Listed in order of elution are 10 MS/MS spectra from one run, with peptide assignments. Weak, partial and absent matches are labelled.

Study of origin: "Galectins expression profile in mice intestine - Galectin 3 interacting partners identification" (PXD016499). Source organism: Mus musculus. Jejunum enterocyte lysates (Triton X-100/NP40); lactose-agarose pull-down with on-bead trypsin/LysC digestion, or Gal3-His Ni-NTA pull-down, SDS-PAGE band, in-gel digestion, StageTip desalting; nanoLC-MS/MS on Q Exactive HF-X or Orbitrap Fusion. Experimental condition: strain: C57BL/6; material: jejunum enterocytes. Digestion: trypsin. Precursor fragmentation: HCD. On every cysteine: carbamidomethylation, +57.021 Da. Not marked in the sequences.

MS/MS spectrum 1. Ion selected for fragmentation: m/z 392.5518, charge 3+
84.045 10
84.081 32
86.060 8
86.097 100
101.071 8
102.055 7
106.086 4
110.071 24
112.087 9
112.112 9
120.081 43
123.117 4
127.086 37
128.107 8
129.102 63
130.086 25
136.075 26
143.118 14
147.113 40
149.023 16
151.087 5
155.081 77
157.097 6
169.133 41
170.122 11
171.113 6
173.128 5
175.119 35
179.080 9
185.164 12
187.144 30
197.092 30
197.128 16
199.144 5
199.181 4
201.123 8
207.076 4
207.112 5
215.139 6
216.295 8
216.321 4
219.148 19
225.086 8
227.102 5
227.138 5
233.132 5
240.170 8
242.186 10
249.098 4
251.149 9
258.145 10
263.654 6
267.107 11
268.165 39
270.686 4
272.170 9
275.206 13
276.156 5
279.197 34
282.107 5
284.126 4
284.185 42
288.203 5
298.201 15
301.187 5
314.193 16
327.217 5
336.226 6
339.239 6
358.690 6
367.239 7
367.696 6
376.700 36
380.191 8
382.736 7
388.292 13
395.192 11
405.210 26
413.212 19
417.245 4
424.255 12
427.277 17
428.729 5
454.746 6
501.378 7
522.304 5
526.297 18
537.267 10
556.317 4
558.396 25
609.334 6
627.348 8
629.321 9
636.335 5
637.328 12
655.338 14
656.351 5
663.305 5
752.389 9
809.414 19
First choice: (+26)-AGLVGPELHEK
Probability: 0.90
Intensity explained: 46%; Residues whose order the peaks leave open: A1-G2
Peak identities:
y1+ +K 147.113
y2+ +E 276.156
y3+ +H 413.212
y3++ 207.112
y4+ +L 526.297
y4++ 263.654
y5+ +E 655.338
y6+ +P 752.389
y6++ 376.700
y7+ +G 809.414
y7++ 405.210
y8++ +V 454.746
b2+ +(+26)-AG 155.081
b3+ +L 268.165
b5+ +VG 424.255
y1-H2O+ 129.102
y1-NH3+ 130.086
y2-H2O+ 258.145
y5-H2O+ 637.328
y6-H2O++ 367.696
a2+ 127.086
a3+ 240.170
int GPE 284.126
int ELH 380.191
E-H2O immonium 84.045
K-NH3 immonium 84.081
L/I immonium 86.097
E immonium 102.055
H immonium 110.071

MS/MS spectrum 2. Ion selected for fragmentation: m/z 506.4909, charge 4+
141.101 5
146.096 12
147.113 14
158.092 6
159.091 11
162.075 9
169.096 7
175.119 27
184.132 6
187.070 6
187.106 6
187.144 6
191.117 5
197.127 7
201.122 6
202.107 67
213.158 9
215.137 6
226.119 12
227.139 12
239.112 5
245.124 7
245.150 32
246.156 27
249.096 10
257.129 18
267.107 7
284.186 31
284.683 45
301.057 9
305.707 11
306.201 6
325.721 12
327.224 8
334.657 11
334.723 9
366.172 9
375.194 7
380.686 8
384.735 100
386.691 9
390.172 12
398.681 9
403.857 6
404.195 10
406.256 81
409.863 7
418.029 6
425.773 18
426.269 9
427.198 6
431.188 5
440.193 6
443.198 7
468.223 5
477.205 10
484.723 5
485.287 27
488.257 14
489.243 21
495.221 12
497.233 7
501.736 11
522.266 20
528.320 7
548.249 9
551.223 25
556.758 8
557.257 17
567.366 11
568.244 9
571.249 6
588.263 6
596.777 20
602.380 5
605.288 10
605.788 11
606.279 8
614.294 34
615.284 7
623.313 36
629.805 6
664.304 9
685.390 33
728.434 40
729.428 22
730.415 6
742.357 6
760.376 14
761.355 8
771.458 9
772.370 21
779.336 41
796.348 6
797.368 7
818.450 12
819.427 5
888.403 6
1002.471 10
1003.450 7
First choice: (+26)-QFEHLDPQNQHTFEAR
Probability: 0.75
Peak identities:
y1+ +R 175.119
y2+ +A 246.156
y3+ +E 375.194
y4+ +F 522.266
y5+ +T 623.313
y6+ +H 760.376
y6++ 380.686
y8+ +NQ 1002.471
y8++ 501.736
y10++ +PQ 614.294
y10+++ 409.863
b3+ +(+26)-QFE 431.188
b4+ +H 568.244
b6+ +LD 796.348
b6++ 398.681
y1-NH3+ 158.092
y5-NH3+ 606.279
y6-H2O+ 742.357
y9-H2O++ 556.758
y9-NH3++ 557.257
y10-H2O++ 605.288
y10-NH3++ 605.788
b4-NH3+ 551.223
b5-NH3+ 664.304
b6-NH3+ 779.336
b6-NH3++ 390.172
b8-H2O+ 1003.450
int HLD 366.172

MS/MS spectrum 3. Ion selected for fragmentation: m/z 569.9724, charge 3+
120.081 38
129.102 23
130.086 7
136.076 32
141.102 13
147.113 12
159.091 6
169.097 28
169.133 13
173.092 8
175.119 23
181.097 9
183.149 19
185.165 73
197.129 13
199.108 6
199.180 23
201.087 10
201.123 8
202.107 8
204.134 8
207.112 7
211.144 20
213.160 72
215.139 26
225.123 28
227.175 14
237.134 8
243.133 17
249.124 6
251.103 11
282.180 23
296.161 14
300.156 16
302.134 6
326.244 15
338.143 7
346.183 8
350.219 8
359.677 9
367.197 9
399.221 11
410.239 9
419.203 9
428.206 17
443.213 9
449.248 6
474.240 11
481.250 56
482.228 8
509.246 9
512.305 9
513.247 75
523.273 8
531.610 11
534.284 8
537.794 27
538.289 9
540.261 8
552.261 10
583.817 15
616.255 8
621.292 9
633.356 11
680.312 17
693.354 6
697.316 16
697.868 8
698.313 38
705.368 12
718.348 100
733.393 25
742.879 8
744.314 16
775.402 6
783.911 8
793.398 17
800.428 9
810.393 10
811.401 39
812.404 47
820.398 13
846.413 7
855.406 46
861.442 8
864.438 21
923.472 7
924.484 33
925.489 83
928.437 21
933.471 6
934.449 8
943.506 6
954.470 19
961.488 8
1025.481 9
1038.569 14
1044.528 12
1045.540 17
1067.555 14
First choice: (ac)-VTAEVVLVHPGGGSTSR
Probability: 0.65
Peak identities:
y1+ +R 175.119
y7+ 621.292
y8+ +P 718.348
y8++ 359.677
y9+ +H 855.406
y9++ 428.206
y10+ +V 954.470
y11+ +L 1067.555
y11++ 534.284
y12++ +V 583.817
y13++ +V 633.356
y14++ +E 697.868
y15++ +A 733.393
y16++ +T 783.911
b2+ +(ac)-VT 243.133
b4+ +AE 443.213
y9-H2O++ 419.203
y16-NH3++ 775.402
b2-H2O+ 225.123
b3-H2O+ 296.161
a2+ 215.139
int AEV 300.156
int TAE 302.134
int LVH 350.219
int AEVV 399.221

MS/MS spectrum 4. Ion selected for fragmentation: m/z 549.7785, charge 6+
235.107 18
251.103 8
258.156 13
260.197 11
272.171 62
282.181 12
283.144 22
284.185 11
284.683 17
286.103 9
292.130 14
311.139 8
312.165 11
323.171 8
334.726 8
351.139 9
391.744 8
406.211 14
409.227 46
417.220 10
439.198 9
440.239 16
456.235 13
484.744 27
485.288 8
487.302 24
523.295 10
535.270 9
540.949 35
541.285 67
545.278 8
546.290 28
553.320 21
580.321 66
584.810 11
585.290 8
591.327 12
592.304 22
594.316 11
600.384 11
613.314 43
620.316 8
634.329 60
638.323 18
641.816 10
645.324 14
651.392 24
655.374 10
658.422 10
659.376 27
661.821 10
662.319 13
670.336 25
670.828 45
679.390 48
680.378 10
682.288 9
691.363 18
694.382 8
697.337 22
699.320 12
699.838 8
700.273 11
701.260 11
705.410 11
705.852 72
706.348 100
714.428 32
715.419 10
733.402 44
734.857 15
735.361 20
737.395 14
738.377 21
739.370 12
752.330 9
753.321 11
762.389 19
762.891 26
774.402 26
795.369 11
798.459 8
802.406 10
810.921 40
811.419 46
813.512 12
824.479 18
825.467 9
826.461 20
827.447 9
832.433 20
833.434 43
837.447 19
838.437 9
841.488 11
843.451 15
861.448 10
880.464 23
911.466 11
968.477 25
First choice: no reliable match

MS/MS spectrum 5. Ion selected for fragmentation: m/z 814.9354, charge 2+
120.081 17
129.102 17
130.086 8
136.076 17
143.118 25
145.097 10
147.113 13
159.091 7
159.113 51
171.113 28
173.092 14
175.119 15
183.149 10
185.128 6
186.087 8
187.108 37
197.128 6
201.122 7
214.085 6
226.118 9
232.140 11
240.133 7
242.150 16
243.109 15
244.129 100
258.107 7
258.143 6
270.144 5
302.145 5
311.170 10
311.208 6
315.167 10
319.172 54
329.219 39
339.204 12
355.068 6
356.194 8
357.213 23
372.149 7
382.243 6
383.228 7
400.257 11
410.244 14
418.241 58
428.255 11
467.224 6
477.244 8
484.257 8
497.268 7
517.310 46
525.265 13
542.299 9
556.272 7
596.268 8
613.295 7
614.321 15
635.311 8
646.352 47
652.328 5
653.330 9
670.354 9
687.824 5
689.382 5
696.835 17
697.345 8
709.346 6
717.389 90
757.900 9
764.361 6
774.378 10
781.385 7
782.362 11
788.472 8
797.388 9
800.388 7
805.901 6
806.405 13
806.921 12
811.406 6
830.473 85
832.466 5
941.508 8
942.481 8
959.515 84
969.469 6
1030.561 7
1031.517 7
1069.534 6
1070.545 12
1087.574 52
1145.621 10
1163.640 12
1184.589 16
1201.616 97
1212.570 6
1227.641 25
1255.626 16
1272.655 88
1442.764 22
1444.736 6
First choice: unknown

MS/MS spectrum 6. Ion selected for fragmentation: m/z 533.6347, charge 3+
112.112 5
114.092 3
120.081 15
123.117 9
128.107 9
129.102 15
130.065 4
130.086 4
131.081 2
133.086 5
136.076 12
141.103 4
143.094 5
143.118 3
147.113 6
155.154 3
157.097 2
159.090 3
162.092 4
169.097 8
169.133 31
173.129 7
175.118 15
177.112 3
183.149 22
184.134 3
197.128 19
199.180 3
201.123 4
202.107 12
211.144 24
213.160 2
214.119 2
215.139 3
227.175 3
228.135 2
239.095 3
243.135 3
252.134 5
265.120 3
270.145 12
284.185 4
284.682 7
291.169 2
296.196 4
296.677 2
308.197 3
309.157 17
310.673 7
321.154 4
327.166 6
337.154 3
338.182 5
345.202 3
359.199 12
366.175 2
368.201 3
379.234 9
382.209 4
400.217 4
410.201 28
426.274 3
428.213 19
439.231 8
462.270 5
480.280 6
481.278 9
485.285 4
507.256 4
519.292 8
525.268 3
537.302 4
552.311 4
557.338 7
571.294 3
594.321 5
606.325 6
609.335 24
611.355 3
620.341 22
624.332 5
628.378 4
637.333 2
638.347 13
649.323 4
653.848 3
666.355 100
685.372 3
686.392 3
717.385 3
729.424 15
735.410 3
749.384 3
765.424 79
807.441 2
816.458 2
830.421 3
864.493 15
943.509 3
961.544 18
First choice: (+26)-LAPATGTPVVGGLTYR
Probability: 0.85
Intensity explained: 65%; Residues whose order the peaks leave open: L1-A2
Peak identities:
y1+ +R 175.118
y2+ +Y 338.182
y3+ +T 439.231
y4+ +L 552.311
y5+ +G 609.335
y6+ +G 666.355
y7+ +V 765.424
y8+ +V 864.493
y9+ +P 961.544
y9++ 481.278
b2+ +(+26)-LA 211.144
b3+ +P 308.197
b4+ +A 379.234
b5+ +T 480.280
b6+ +G 537.302
b7+ +T 638.347
y2-NH3+ 321.154
y6-NH3+ 649.323
b5-H2O+ 462.270
b6-H2O+ 519.292
b7-H2O+ 620.341
b8-H2O+ 717.385
b9-H2O+ 816.458
a1+ 112.112
a2+ 183.149
int VG-CO 129.102
int AP-CO 141.103
int VG 157.097
int AP 169.097
int PV-CO 169.133
int PV 197.128
int VGG 214.119
int LT 215.139
int GGL 228.135
int PAT-H2O 252.134
int TY 265.120
int PAT 270.145
int PVV 296.196
int PATG 327.166
int PATGT 428.213
int PATGTP 525.268
Y immonium 136.076

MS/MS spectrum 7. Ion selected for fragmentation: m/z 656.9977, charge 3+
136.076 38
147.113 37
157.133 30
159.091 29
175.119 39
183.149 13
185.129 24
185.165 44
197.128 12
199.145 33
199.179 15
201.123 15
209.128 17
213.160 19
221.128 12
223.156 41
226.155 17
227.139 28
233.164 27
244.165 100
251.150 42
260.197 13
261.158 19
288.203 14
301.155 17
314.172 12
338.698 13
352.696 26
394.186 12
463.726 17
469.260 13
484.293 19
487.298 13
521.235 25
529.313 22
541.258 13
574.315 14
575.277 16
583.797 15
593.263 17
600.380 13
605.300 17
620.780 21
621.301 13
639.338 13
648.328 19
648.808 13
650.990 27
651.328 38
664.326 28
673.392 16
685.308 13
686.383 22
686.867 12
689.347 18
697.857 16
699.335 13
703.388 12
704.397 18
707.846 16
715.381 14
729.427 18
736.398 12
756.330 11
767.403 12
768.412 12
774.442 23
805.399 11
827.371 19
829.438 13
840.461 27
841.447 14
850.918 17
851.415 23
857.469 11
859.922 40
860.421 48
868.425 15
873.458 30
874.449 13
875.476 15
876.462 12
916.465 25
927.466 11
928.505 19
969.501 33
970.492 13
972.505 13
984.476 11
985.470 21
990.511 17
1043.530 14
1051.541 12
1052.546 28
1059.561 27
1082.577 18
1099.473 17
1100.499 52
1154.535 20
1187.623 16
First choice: HLLQAPLDDAQEILQAR with a calcium ion in place of two protons (+37.947 Da) (unlocalised)
Probability: 0.90
Peak identities:
y1+ +R 175.119
y4+ +LQA 487.298
y5+ +I 600.380
y6+ +E 729.427
y7+ +Q 857.469
y8+ +A 928.505
y9+ +D 1043.530
y15++ 859.922
y16++ +L 916.465
b2+ +HL 251.150
b8++ 463.726
b9++ +D 521.235
b11++ +AQ 620.780
b12++ +E 685.308
y7-NH3+ 840.461
y15-H2O++ 850.918
y15-NH3++ 851.415
a2+ 223.156
precursor-H2O+++ 650.990
precursor-NH3+++ 651.328
y15++ isotope 860.421

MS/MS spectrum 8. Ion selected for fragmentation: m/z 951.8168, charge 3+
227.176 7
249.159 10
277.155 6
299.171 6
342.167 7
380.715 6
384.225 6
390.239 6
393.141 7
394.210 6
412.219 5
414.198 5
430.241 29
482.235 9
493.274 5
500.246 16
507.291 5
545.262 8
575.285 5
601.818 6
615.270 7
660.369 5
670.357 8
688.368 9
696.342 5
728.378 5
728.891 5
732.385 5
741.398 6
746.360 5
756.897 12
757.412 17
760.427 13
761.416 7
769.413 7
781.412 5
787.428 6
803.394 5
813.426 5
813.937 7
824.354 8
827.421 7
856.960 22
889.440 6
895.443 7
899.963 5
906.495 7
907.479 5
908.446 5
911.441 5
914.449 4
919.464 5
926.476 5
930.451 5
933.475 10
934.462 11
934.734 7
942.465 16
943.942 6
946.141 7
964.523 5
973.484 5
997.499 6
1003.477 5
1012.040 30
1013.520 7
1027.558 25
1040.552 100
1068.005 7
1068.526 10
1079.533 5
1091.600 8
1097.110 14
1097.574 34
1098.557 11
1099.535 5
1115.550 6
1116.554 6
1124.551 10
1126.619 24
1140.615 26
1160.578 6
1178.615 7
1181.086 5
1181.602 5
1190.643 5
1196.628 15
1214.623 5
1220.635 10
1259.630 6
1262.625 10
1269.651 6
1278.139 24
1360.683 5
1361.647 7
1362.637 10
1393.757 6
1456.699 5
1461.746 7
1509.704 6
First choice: IGQN(deam)CSIGPNVSLGPGVVVEDGVCIRR
Probability: 0.90
Intensity explained: 29%; Residues whose order the peaks leave open: I1-Q3, S6-I7, P9-N10, S12-L13, G14-V17, V18-D21, G22-R27
Peak identities:
y6+ 760.427
y6++ 380.715
y10++ 601.818
y14++ 756.897
y16++ +SL 856.960
y17++ +V 906.495
y19++ +PN 1012.040
y20++ +G 1040.552
y22++ +SI 1140.615
y23++ +C 1220.635
y24++ +N(deam) 1278.139
b3+ +IGQ 299.171
b4+ +N(deam) 414.198
precursor-NH3+++ 946.141

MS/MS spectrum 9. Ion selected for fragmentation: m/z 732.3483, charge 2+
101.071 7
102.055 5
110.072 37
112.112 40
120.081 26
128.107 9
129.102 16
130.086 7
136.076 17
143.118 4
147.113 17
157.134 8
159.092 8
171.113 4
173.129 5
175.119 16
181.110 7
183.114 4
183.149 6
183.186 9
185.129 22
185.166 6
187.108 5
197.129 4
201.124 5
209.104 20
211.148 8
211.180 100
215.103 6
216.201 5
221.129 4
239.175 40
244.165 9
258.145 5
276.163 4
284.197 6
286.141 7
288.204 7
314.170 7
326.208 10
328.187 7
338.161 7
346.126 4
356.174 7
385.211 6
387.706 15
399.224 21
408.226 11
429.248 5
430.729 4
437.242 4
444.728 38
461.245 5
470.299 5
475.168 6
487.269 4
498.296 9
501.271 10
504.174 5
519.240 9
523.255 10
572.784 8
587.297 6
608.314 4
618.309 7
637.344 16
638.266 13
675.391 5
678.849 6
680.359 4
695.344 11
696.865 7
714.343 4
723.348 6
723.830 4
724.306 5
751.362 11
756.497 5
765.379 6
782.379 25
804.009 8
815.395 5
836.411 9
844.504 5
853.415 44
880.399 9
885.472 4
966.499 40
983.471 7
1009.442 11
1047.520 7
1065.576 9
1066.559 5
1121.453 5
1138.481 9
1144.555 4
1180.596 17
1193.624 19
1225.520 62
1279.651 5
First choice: (+26)-VLSEEEIDDNFK
Probability: 0.80
Peak identities:
y1+ +K 147.113
y3+ +NF 408.226
y4+ +D 523.255
y5+ +D 638.266
y6+ +I 751.362
y7+ +E 880.399
y8+ +E 1009.442
y9+ +E 1138.481
y10+ +S 1225.520
b2+ +(+26)-VL 239.175
b3+ +S 326.208
y1-H2O+ 129.102
y1-NH3+ 130.086
y9-NH3+ 1121.453
b4-H2O+ 437.242
a2+ 211.180
precursor-H2O++ 723.348
precursor-NH3++ 723.830
int SEE 346.126
int SEEE 475.168
E immonium 102.055
F immonium 120.081

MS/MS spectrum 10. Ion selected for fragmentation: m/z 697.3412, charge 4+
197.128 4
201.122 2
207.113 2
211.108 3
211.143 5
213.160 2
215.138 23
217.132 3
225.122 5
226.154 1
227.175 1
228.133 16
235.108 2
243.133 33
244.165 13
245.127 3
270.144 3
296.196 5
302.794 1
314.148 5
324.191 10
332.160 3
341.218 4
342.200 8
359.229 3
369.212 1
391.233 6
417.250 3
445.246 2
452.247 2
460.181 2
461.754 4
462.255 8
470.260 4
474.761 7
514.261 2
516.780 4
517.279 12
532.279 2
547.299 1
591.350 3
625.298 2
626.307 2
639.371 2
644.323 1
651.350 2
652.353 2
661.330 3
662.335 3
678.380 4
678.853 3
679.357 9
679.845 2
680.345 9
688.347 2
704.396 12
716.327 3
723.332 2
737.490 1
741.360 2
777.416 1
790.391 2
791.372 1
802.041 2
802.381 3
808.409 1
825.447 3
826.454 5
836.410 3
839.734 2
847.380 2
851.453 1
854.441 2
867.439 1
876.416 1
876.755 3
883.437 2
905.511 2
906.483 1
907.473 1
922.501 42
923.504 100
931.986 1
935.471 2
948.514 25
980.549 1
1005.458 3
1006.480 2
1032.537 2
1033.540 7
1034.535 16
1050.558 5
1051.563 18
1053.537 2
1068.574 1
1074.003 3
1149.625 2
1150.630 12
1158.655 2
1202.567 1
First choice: none found